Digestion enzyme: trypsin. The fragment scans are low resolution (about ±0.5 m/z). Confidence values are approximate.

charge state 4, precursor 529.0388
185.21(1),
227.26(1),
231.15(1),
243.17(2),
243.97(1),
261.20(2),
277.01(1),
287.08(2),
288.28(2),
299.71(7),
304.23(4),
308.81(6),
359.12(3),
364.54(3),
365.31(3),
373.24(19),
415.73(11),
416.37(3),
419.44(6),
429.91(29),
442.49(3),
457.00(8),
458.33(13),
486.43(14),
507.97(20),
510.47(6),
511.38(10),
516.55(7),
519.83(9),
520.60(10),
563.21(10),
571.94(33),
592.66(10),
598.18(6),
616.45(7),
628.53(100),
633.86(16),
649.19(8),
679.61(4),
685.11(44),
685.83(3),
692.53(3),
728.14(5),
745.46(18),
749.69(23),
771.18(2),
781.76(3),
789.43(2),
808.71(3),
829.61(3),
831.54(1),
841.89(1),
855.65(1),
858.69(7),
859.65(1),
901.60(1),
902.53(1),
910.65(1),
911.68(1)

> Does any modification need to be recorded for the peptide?
No reportable modification.

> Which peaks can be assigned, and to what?
592.66: y(6); 458.33: y(8)++; 507.97: y(9)++; 628.53: y(11)++; 685.11: y(12)++; 749.69: y(13)++; 304.23: b(2); 616.45: b(5); 308.81: b(5)++; 745.46: b(6); 858.69: b(7); 429.91: b(7)++; 486.43: b(8)++; 373.24: b(6)++ or a(3); 571.94: y(10)++ or y(15)+++; 859.65: b(7) isotope

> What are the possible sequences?
1) FRPSQEIIQVWHAVGAFK (confidence 99%)

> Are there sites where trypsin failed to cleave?
Zero.

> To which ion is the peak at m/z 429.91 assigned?
Peak m/z 429.91 -> b(7)++: the first 7 residues (FRPSQEI), charge 2+.

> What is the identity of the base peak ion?
The ion y(11)++ accounts for m/z 628.53: the last 11 residues (IQVWHAVGAFK), charge 2+.